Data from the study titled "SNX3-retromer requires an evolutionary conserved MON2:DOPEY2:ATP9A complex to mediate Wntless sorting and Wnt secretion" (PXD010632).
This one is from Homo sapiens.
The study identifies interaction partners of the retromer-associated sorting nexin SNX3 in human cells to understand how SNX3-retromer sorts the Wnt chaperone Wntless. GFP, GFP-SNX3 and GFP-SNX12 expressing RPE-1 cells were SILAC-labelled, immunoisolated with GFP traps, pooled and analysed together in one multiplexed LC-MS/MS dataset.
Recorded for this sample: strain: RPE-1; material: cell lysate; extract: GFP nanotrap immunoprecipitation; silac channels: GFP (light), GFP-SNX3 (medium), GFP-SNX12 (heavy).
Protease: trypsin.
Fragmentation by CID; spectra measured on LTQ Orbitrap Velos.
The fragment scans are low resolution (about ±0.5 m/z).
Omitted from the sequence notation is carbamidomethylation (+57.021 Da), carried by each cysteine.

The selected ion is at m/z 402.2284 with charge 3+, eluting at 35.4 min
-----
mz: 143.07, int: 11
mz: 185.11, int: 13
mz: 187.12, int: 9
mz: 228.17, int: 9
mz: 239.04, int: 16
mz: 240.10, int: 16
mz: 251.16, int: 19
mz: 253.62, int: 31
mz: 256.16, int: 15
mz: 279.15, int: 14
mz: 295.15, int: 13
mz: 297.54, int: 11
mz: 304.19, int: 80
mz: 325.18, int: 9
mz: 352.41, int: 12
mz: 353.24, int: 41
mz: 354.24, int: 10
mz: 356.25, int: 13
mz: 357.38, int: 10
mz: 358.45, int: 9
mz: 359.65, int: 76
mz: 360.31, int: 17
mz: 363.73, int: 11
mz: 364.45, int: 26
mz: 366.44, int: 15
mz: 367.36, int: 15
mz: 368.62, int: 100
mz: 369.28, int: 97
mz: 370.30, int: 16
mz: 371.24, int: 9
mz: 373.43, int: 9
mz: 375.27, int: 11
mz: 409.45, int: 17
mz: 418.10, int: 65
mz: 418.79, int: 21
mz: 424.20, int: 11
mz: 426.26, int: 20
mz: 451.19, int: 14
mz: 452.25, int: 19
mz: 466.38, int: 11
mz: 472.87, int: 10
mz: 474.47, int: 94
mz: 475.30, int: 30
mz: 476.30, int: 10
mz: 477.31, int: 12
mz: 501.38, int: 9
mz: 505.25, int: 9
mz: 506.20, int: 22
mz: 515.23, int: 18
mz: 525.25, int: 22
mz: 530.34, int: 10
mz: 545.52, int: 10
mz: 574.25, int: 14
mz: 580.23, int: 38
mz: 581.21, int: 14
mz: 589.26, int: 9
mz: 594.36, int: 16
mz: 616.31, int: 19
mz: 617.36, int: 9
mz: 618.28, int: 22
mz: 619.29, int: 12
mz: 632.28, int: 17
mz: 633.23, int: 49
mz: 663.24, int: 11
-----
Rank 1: QQLVETHLAR(+10.01) [99%]
Mass error: +2.8 ppm
Explained intensity: 33%
Bond coverage: 7 of 9
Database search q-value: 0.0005
Source protein: Amyloid beta precursor like protein 2 (APLP2, Q06481)
Residues: 450-459
Taxon: Homo sapiens
Observed mass: 1203.663 Da
Order not shown by the fragments: Q1-L3
Fragment matches:
185.11 → y1
253.62 → y4^2
256.16 → y2
304.19 → y5^2
353.24 → b3-NH3
354.24 → b3-NH3+i
368.62 → y6^2
369.28 → y3
418.10 → y7^2
506.20 → y4